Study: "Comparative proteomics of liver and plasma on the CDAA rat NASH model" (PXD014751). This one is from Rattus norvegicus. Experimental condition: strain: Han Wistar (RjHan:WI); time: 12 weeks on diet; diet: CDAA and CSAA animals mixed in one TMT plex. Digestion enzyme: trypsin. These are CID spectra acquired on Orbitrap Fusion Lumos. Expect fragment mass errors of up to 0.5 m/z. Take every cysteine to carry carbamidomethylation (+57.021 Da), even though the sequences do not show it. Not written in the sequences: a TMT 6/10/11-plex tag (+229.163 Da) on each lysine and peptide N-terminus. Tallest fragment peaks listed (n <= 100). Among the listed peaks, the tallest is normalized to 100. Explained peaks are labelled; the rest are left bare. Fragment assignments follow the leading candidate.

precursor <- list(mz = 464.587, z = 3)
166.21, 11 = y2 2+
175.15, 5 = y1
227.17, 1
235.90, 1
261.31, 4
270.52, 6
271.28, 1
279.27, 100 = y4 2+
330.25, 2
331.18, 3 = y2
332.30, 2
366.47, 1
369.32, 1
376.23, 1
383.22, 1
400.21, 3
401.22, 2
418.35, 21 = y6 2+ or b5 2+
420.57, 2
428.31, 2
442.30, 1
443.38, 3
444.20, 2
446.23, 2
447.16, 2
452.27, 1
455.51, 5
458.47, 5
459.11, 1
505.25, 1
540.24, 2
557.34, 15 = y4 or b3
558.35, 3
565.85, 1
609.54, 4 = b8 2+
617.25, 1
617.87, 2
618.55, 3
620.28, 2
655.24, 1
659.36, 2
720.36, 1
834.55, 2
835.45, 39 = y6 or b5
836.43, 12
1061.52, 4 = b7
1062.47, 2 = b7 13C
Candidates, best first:
1) VVEYDPERR	99%
Modified residues: only the fixed ones
Elemental formula: C58[13C]4H99N16[15N]O19
Calculated mass: 1390.7408 Da
Matched intensity: 70%
Cleavages seen: 3 of 8
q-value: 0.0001
Precursor neutral mass: 1390.739 Da
Order not fixed by the main ion series: V1-D5, P6-E7